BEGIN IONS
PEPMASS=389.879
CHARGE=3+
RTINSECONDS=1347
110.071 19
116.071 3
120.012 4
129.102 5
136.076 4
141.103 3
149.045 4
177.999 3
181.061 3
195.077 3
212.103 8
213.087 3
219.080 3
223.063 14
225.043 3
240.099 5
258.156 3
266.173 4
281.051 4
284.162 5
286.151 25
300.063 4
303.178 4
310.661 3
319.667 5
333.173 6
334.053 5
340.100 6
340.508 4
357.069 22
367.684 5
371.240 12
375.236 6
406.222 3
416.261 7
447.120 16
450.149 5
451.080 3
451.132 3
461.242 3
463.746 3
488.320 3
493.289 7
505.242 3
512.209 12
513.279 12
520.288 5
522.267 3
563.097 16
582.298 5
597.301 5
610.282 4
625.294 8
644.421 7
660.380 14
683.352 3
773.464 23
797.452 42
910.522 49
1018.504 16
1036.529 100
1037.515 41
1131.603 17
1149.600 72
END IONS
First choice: QEHERISRI, 0.99
Modified residues: none
Calculated mass: 1166.6156 Da
Matched intensity: 30%
Protein's organism: Homo sapiens
Stretches of unproven order: S7-R8
Marked peaks:
1036.529 → b8
910.522 → y7
773.464 → y6
110.071 → Imm-H
644.421 → y5
375.236 → y3
520.288 → y8^2
240.099 → b2-18
488.320 → y4

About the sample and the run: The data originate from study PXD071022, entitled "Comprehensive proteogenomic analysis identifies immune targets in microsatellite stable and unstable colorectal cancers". The sample was obtained from Homo sapiens. Frozen tumour tissue was homogenised and lysed in CHAPS. MHC I complexes were immunoprecipitated with W6/32, eluted with acid and peptides desalted on C18 stage tips. Runs used a nanoLC Aurora 25 cm C18 column with a 106 min gradient on an Orbitrap Ascend in DDA mode. The sample: material: primary tumor tissue (large intestine); clinical group: mucinous adenocarcinoma; extract: HLA class I peptides (W6/32 immunoprecipitation). The peptides were analyzed without enzymatic digestion. Mass spectrometer: Orbitrap Ascend.